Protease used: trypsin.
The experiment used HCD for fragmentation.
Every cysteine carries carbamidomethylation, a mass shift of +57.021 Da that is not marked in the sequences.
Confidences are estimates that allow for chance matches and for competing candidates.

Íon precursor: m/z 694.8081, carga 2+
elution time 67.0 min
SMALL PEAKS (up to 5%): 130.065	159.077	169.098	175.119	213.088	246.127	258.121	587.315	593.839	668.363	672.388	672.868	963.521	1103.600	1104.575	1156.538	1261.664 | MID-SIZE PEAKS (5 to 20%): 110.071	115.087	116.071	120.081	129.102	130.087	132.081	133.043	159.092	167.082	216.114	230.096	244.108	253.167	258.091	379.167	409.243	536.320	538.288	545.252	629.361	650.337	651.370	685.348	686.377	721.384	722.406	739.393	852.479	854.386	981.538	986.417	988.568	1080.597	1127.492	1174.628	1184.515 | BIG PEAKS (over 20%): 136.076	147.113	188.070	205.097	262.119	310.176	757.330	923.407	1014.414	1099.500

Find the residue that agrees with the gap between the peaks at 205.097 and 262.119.
With a residue mass of 57.021, glycine (G) matches the gap of 57.022.

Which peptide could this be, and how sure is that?
LRDCPDPCIGW - 0.99

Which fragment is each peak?
133.04 C(cam) immonium; 159.09 W immonium; 205.10 y(1); 244.11 y(2)-H2O; 253.17 b(2)-NH3; 262.12 y(2); 379.17 b(6)++; 545.25 b(4); 757.33 b(6); 854.39 b(7); 986.42 a(8); 1014.41 b(8); 1099.50 a(9); 1127.49 b(9); 1184.52 b(10)